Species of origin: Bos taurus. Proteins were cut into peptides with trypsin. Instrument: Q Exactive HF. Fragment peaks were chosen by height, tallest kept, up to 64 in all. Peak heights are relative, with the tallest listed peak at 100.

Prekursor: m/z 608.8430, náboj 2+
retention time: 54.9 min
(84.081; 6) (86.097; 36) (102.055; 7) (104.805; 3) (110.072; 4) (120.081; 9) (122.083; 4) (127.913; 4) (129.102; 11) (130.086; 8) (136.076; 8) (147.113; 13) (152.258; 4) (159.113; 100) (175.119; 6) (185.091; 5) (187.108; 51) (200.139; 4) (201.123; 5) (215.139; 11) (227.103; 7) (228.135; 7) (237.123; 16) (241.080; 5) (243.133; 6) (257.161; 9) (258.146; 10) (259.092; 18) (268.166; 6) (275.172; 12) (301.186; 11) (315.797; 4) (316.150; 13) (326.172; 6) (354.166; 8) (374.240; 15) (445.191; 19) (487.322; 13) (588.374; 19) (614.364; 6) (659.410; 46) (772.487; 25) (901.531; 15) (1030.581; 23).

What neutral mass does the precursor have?
Take the m/z, subtract 1.00728, multiply what remains by 2, and you get 1215.671 Da.

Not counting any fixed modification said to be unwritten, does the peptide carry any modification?
No reportable modification.

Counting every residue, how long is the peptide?
Length: 11 residues.

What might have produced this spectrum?
SVEEIATLVQK, 99%

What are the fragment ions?
ion	m/z
y1+	147.113
y2+	275.172
y3+	374.240
y4+	487.322
y5+	588.374
y6+	659.410
y7+	772.487
y8+	901.531
y9+	1030.581
b2+	187.108
b3+	316.150
b4+	445.191
y1-H2O+	129.102
y1-NH3+	130.086
y2-H2O+	257.161
y2-NH3+	258.146
a2+	159.113
int. VQ-CO	200.139
int. TL	215.139
int. VQ	228.135
int. EE-H2O	241.080
int. EI	243.133
int. EE	259.092
immonium K-NH3	84.081
immonium L/I	86.097
immonium E	102.055

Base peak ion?
At m/z 159.113 the ion is a2+, which denotes the first 2 residues (SV), charge 1+, minus CO.

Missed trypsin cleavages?
Missed sites: 0.